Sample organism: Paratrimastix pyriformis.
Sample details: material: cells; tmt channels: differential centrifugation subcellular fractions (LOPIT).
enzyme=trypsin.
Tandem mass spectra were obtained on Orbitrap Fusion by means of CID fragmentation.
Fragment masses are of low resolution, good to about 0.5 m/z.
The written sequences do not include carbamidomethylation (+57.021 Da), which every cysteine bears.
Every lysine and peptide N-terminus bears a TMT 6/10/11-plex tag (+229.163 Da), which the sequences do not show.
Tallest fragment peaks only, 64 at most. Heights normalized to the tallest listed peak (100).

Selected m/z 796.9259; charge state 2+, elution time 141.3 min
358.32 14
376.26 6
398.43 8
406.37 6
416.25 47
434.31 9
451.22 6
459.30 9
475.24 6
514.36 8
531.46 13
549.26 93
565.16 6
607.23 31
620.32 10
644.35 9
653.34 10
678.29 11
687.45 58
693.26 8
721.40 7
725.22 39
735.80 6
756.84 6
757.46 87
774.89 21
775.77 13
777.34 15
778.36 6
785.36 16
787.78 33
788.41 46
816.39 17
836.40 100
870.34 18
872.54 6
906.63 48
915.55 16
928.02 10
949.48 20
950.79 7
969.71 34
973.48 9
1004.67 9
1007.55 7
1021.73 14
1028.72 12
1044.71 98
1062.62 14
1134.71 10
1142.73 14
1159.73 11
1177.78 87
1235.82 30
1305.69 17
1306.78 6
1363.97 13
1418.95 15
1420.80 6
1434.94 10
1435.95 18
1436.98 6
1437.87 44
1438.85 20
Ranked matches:
#1 GFDATDILDQLR, 99%
Mods: only the fixed ones
Theoretical neutral mass: 1591.8409 Da
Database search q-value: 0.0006
Taxon: Paratrimastix pyriformis
Measured neutral mass: 1591.837 Da
Peptide ends: one end was not made by the enzyme
Residues the ladder does not order: G1-F2, L11-R12
Peak identities: b(6) (836.40), y(9) (1044.71), b(3) (549.26), y(6) (757.46), y(3) (416.25), precursor-H2O^2 (788.41), b(7) (949.48), b(10) (1305.69), b(8) (1062.62), y(4) or b(3)-H2O (531.46), y(10) or b(9)-H2O (1159.73), b(4) (620.32), b(2) (434.31), y(8) (973.48), y(5) (644.35), b(5) (721.40), y(7) (872.54), a(2) (406.37)